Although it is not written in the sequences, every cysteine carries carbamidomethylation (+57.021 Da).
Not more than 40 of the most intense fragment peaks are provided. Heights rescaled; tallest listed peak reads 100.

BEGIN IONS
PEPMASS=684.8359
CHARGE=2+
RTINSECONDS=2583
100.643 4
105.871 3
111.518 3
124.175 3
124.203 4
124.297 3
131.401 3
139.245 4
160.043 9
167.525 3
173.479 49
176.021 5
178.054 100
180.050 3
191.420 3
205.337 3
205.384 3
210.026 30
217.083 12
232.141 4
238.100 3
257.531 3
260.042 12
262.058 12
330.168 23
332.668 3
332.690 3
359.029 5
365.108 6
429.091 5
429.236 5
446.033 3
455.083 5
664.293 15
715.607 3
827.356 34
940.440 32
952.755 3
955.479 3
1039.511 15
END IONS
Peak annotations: 232.141 [y2+ +GR]; 664.293 [y6+]; 827.356 [y7+ +Y]; 940.440 [y8+ +L]; 1039.511 [y9+ +V]; 217.083 [b2+ +TD]; 330.168 [b3+ +I]; 429.236 [b4+ +V]
Candidate sequences:
1. TDIVLYSTEDGR - almost certain, 99%
Molecular formula: C58H93N15O23
Calculated monoisotopic mass: 1367.6569 Da
Matched intensity: 31%
Bonds covered: 6 of 11
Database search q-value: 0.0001
Protein match: Uncharacterized protein (DVU_1708, Q72BC8)
Location: 9-20
Organism: Nitratidesulfovibrio vulgaris
Observed mass: 1367.657 Da
Stretches of unproven order: T1-D2, S7-D10, G11-R12

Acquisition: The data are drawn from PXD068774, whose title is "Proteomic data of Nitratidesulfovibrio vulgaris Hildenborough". Organism(s): Nitratidesulfovibrio vulgaris str. Hildenborough. Recorded for this sample: strain: Hildenborough DSM 644; material: whole cell pellet; treatment: no sulfamethoxazole; dose: 0 µM; medium: hydrogen, acetate, sulfate; time: day 31, late stationary phase; extract: tryptic digest of crude extract. Protein cleavage by trypsin. Acquisition: HCD on Orbitrap Fusion.